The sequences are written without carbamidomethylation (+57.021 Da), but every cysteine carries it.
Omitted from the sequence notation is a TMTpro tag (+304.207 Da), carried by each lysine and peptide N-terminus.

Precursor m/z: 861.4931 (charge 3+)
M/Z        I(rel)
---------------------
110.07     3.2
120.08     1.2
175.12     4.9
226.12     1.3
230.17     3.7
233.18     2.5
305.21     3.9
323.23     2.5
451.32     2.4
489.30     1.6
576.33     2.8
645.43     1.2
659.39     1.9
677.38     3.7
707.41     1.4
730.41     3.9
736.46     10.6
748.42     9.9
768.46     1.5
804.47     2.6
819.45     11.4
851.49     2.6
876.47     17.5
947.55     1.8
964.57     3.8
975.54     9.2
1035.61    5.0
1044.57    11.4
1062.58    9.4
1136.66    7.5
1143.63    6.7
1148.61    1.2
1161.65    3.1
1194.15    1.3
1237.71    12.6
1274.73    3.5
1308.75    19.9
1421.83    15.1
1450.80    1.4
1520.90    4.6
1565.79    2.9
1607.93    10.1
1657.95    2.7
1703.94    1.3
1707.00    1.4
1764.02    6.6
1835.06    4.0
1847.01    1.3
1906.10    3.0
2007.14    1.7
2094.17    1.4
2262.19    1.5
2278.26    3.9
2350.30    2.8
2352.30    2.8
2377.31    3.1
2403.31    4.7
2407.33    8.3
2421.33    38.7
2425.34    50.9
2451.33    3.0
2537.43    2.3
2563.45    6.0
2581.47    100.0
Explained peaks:
- 175.12: y1
- 305.21: cleaved tag
- 489.30: b2
- 576.33: b3
- 677.38: b4
- 730.41: b5-H2O
- 736.46: y3
- 748.42: b5
- 804.47: y12^2
- 819.45: b6
- 851.49: y4
- 876.47: b7
- 947.55: y5-NH3
- 964.57: y5
- 975.54: b8
- 1035.61: y6
- 1044.57: b9-H2O
- 1062.58: b9
- 1136.66: y7
- 1143.63: b10-H2O
- 1161.65: b10
- 1237.71: y8
- 1274.73: b11
- 1308.75: y9
- 1421.83: y10
- 1520.90: y11
- 1607.93: y12
- 1707.00: y13
- 1764.02: y14
- 1835.06: y15
- 1847.01: b17
- 1906.10: y16
- 2007.14: y17
- 2094.17: y18
Best match: PSSTAAGVSVIATTALDKER
Confidence in the match: very strong, 99%
Not ruled out: none found
Mods: only the fixed ones
Calculated mass: 2581.4572 Da
Mass error: +0.1 ppm
Intensity explained: 46%
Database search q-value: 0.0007
Source protein: Serine/threonine-protein kinase DCLK1 (Dclk1, O08875)
Protein positions: 368-387

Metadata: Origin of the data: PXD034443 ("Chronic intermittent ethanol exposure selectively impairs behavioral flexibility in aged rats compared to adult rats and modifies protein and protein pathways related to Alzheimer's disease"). The sample was sourced from Rattus norvegicus. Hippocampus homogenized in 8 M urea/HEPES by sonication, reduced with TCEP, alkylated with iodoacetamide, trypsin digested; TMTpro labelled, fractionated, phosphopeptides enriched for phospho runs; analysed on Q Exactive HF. Conditions of this sample: material: hippocampus; time: aged (70 weeks old at start); tmt mix: ethanol gavage and water gavage rats; fraction: 7. Proteolysis: trypsin. Acquisition instrument: Q Exactive HF.